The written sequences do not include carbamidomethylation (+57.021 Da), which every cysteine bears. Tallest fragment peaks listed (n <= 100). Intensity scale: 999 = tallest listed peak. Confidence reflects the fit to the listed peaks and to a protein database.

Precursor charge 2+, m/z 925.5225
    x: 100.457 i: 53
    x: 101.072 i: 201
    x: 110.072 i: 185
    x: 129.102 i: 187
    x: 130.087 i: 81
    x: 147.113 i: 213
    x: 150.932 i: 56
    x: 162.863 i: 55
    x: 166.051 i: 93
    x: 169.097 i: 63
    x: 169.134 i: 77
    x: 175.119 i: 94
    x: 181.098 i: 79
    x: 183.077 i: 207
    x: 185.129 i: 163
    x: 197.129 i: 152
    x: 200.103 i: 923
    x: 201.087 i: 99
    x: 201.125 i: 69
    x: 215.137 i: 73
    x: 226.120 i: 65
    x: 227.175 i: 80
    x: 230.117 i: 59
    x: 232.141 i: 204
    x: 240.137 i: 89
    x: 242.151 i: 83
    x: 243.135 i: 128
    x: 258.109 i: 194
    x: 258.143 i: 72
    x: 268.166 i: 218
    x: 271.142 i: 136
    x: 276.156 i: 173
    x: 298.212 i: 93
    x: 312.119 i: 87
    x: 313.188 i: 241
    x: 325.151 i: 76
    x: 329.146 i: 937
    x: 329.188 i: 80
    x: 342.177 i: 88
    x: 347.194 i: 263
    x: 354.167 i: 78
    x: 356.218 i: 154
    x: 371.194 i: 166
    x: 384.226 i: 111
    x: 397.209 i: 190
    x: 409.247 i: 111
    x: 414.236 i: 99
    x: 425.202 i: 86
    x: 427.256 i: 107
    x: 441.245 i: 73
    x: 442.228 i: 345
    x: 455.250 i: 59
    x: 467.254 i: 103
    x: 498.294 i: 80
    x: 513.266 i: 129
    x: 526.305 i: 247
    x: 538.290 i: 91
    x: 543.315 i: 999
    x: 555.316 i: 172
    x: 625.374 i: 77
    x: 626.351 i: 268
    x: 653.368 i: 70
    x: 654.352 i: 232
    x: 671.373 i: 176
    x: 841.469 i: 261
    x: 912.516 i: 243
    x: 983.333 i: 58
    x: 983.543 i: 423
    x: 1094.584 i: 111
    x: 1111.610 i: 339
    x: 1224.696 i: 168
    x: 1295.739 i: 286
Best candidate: AQELLAIQAAAVQPVAEK
How sure: confident, 99%
Other contenders: none in contention
PTMs: none; Elemental formula: C82H140N22O26; Theoretical neutral mass: 1849.0309 Da; Mass error: -0.3 ppm; Explained intensity: 77%; Bonds covered: 12 of 17; From protein: Phasin (phaP1, Q0KBV4); Location: 61-78; Organism: Cupriavidus necator; Measured neutral mass: 1849.030 Da; Order not shown by the fragments: A1-Q2, Q8-A9, A10-V12, P14-V15
Marked peaks:
immonium Q: 101.072
y1-H2O: 129.102
y1-NH3: 130.087
y1: 147.113
int. PV-CO: 169.134
b2-NH3: 183.077
int. LA: 185.129
int. PV: 197.129
b2: 200.103
int. AE: 201.087
int. EL-CO: 215.137
int. QP: 226.120
int. LL: 227.175
int. IQ: 242.151
int. EL: 243.135
int. QE: 258.109
y2-H2O: 258.143
int. PVA: 268.166
int. QAA: 271.142
y2: 276.156
int. LLA: 298.212
b3-NH3: 312.119
int. AIQ: 313.188
b3: 329.146
int. QAAA: 342.177
y3: 347.194
int. ELL: 356.218
int. QEL: 371.194
int. AIQA: 384.226
int. PVAE: 397.209
a4: 414.236
b4-NH3: 425.202
int. ELLA: 427.256
b4: 442.228
b5-NH3: 538.290
y5: 543.315
b5: 555.316
b6: 626.351
y6-H2O: 653.368
y6-NH3: 654.352
y6: 671.373
y9: 912.516
y11-NH3: 1094.584
y11: 1111.610
y12: 1224.696
y13: 1295.739

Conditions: The sample is from Cupriavidus necator H16. Cleaved with trypsin. Run on Q Exactive HF. Fragments with a clear isotope pattern were recalculated as singly charged ions.